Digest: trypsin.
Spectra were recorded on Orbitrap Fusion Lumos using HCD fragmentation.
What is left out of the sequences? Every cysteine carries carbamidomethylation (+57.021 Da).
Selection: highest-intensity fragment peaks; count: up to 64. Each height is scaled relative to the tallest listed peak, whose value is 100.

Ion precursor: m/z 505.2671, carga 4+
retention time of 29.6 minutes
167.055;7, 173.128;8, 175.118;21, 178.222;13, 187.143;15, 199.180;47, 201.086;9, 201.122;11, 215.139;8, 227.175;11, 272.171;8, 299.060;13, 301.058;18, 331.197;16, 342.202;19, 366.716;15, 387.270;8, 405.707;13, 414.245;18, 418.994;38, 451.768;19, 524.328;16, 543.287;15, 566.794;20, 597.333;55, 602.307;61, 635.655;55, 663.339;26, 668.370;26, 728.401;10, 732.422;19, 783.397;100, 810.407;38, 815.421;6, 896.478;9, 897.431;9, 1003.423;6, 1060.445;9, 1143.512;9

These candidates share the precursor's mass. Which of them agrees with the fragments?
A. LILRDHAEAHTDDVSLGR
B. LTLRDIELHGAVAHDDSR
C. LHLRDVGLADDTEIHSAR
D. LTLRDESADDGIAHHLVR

LTLRDESADDGIAHHLVR, labeled D. Matched ions (b and y): 3 for A, 3 for B, 2 for C and 12 for D.

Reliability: firm
Ion assignments: 175.118 (y1), 387.270 (y3), 524.328 (y4), 331.197 (y5^2+), 732.422 (y6), 366.716 (y6^2+), 451.768 (y8^2+), 566.794 (y10^2+), 602.307 (y11^2+), 635.655 (y17^3+), 215.139 (b2), 815.421 (b7), 187.143 (a2)
Apparently also in the isolation window: LLDAPVEPR/2 at m/z 505.29, with 227.175 (b2), 272.171 (y2), 342.202 (b3), 597.333 (y5), 668.370 (y6), 783.397 (y7), 896.478 (y8)